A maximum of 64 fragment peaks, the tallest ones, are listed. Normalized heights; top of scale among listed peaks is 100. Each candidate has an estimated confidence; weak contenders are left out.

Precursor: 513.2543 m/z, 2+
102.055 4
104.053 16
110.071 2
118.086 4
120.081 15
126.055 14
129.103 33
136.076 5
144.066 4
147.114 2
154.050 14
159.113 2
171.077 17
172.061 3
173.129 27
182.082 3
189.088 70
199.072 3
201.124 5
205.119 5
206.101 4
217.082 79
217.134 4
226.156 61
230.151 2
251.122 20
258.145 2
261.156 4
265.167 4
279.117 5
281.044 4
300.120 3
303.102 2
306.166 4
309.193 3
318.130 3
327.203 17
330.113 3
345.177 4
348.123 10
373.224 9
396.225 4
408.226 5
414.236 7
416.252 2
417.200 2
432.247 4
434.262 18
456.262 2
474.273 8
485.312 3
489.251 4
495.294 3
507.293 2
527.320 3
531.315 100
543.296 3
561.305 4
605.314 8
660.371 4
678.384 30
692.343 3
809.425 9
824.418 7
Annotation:
imm(E)	102.055
imm(M)	104.053
y1	118.086
imm(F)	120.081
a2	189.088
b2-H2O	199.072
y2	205.119
b2	217.082
int(PK)	226.156
int(KT)	230.151
int(MF-CO)	251.122
int(MF)	279.117
y3	306.166
int(PKT-H2O)	309.193
int(PKT)	327.203
b3-H2O	330.113
b3	348.123
int(FPK)	373.224
int(PKTS)	414.236
y4-H2O	416.252
y4	434.262
int(FPKT)	474.273
y5	531.315
y6-H2O	660.371
y6	678.384
y7	809.425
Peptide call: SEMFPKTSV [99%]
Modified residues: none
Formula: C45H72N10O15S
Monoisotopic mass: 1024.4899 Da
Intensity explained: 70%
Bonds covered: 7 of 8
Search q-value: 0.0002
Protein match: Zinc finger protein 217 (ZNF217, O75362)
Position in protein: 839-847
Taxon: Homo sapiens

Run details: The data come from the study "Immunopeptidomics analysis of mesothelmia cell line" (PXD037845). Taxon: Homo sapiens. Note that the peptides were measured with no protease digestion. Data acquired on Orbitrap Fusion.